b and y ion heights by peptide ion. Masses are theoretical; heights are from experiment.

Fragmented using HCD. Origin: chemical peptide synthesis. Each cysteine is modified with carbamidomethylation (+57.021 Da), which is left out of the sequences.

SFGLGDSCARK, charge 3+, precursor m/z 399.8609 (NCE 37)
* 147.113 -> 9.7 y1
* 187.629 -> 0.4 y3++
* 235.108 -> 18.5 b2
* 267.644 -> 7.3 y4++
* 292.129 -> 7.9 b3
* 303.214 -> 8.3 y2
* 311.160 -> 29.4 y5++
* 368.674 -> 9.2 y6++
* 374.251 -> 26.2 y3
* 397.185 -> 20.5 y7++
* 453.727 -> 5.7 y8++
* 482.237 -> 3.0 y9++
* 534.282 -> 27.9 y4
* 621.314 -> 84.9 y5
* 736.341 -> 20.2 y6
* 793.362 -> 100.0 y7
* 906.446 -> 1.4 y8
* 963.468 -> 2.3 y9

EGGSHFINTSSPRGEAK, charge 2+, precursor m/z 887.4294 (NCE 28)
* 468.184 -> 39.0 b5
* 615.252 -> 64.5 b6
* 657.368 -> 31.2 y6
* 722.371 -> 67.7 y13++
* 728.336 -> 65.4 b7
* 744.400 -> 15.1 y7
* 765.887 -> 10.8 y14++
* 778.858 -> 57.4 b15++
* 794.397 -> 10.7 y15++
* 814.377 -> 71.4 b16++
* 822.908 -> 70.7 y16++
* 831.432 -> 30.7 y8
* 932.480 -> 38.3 y9
* 1046.522 -> 100.0 y10
* 1159.607 -> 62.2 y11
* 1306.675 -> 36.7 y12

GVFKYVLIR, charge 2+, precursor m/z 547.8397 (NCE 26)
* 157.097 -> 7.4 b2
* 175.119 -> 12.2 y1
* 288.203 -> 5.2 y2
* 304.166 -> 9.6 b3
* 396.261 -> 21.3 y6++
* 401.287 -> 10.6 y3
* 432.261 -> 3.7 b4
* 469.795 -> 84.1 y7++
* 500.355 -> 27.2 y4
* 519.329 -> 3.5 y8++
* 595.324 -> 9.3 b5
* 663.419 -> 100.0 y5
* 694.392 -> 4.8 b6
* 791.514 -> 33.3 y6
* 807.476 -> 5.6 b7
* 920.560 -> 5.2 b8
* 938.582 -> 29.0 y7

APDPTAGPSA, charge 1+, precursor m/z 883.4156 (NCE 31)
* 169.097 -> 22.7 b2
* 177.087 -> 2.3 y2
* 274.140 -> 44.5 y3
* 284.124 -> 35.3 b3
* 331.161 -> 25.1 y4
* 381.177 -> 7.1 b4
* 402.198 -> 19.0 y5
* 482.225 -> 43.8 b5
* 503.246 -> 6.5 y6
* 553.262 -> 56.4 b6
* 600.299 -> 100.0 y7
* 610.283 -> 46.0 b7
* 707.336 -> 3.4 b8
* 715.326 -> 5.8 y8
* 794.368 -> 13.5 b9
* 812.378 -> 21.0 y9

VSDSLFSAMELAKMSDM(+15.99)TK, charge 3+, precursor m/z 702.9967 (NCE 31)
* 147.113 -> 14.0 y1
* 187.108 -> 43.8 b2
* 248.160 -> 9.2 y2
* 302.135 -> 10.9 b3
* 389.167 -> 14.3 b4
* 395.196 -> 22.1 y3
* 502.251 -> 7.3 b5
* 510.223 -> 3.5 y4
* 520.759 -> 2.3 y9++
* 585.281 -> 3.6 y10++
* 597.255 -> 16.7 y5
* 649.319 -> 2.7 b6
* 650.801 -> 15.0 y11++
* 686.319 -> 22.9 y12++
* 728.295 -> 27.6 y6
* 729.836 -> 54.2 y13++
* 803.370 -> 100.0 y14++
* 856.390 -> 31.0 y7
* 859.912 -> 20.8 y15++
* 903.428 -> 22.3 y16++
* 927.427 -> 32.3 y8
* 960.941 -> 34.9 y17++
* 1004.457 -> 44.4 y18++
* 1040.511 -> 22.9 y9
* 1169.554 -> 16.4 y10
* 1300.595 -> 13.9 y11
* 1371.632 -> 3.6 y12
* 1458.664 -> 12.7 y13

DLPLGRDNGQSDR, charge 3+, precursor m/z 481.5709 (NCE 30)
* 175.119 -> 8.6 y1
* 229.118 -> 5.2 b2
* 377.178 -> 3.0 y3
* 474.218 -> 0.5 y8++
* 502.729 -> 37.0 y9++
* 505.237 -> 0.6 y4
* 559.271 -> 48.4 y10++
* 562.258 -> 1.0 y5
* 607.797 -> 100.0 y11++
* 676.301 -> 2.6 y6
* 791.328 -> 1.5 y7